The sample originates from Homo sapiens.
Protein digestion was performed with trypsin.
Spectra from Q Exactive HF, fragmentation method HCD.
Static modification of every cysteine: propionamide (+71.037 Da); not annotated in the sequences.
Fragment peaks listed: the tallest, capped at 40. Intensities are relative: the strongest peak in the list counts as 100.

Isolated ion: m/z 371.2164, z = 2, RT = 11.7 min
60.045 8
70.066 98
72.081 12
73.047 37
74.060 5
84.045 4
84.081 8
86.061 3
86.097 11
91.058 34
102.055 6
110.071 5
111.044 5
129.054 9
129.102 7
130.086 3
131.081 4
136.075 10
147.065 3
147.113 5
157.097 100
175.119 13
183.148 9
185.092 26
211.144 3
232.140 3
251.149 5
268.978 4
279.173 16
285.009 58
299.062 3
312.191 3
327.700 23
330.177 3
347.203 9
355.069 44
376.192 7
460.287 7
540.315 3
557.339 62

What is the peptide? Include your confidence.
SPPITAR
ID confidence: almost certain, 98%

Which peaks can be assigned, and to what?
m/z 175.119: y1 +R
m/z 347.203: y3 +TA
m/z 460.287: y4 +I
m/z 557.339: y5 +P
m/z 279.173: y5^2+
m/z 327.700: y6^2+ +P
m/z 185.092: b2 +SP
m/z 330.177: y3-NH3
m/z 540.315: y5-NH3
m/z 60.045: a1
m/z 157.097: a2
m/z 183.148: PI-CO internal
m/z 211.144: PI internal
m/z 312.191: PIT internal
m/z 70.066: Imm-P
m/z 74.060: Imm-T
m/z 86.097: Imm-L/I